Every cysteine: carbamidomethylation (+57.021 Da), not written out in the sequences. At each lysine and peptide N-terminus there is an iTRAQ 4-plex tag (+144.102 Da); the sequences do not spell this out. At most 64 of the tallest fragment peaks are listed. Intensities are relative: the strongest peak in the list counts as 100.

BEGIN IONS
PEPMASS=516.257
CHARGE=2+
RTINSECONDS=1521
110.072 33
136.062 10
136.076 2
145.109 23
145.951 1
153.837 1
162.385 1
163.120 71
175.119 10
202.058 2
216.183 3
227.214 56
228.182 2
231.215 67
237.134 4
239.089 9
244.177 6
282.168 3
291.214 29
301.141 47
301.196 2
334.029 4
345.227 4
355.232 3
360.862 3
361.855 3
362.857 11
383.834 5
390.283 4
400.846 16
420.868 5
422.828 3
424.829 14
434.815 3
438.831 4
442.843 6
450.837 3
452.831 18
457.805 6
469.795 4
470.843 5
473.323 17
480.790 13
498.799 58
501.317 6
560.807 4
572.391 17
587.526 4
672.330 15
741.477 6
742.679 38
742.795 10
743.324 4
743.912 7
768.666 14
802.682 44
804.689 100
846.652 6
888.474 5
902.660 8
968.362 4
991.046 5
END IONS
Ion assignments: none made
Proposed sequence: no peptide assigned

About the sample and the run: Sample source (organism): Neisseria gonorrhoeae. Sample conditions: material: cells; medium: GC agar; time: 20 h growth; extract: whole-cell lysate, tryptic peptides; itraq channels: reference strain ATCC 49226 (114) and three cephalosporin-resistant clinical isolates (115, 116, 117). Protease: trypsin. What were the spectra measured on? Q Exactive.